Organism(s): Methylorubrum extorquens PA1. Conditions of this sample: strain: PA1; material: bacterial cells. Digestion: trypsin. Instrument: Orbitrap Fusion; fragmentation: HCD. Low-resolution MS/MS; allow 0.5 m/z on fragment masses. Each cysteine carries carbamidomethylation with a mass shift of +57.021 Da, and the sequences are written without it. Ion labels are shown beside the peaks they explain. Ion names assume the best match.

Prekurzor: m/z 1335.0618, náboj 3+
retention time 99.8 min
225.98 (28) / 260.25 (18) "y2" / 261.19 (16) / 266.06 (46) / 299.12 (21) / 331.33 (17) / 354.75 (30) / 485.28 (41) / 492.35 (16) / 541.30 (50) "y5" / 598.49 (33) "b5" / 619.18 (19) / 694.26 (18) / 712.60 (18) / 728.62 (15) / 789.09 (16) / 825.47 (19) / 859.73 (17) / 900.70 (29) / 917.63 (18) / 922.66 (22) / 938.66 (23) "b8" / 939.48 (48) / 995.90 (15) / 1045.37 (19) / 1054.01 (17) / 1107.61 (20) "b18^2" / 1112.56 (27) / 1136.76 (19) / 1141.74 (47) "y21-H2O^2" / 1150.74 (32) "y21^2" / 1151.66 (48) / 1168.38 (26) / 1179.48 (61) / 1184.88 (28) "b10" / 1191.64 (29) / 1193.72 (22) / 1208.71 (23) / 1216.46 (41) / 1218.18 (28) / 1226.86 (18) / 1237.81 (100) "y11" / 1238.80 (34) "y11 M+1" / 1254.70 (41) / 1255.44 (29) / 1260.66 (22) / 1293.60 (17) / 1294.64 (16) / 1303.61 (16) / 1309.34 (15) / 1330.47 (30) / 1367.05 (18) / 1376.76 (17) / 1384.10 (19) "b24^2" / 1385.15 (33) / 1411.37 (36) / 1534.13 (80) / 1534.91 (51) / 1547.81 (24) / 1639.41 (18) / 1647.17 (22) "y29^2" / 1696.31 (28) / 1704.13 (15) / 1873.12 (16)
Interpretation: IIQDQLQVFVNFEEPRKEEAAPLAPQLPFNPALLK, probability 90%
Formula: C186H292N46O52
Monoisotopic mass: 4002.1619 Da
Precursor mass error: +0.4 ppm
Source protein: DNA-directed RNA polymerase subunit alpha (rpoA, B7L0S5)
Measured neutral mass: 4002.164 Da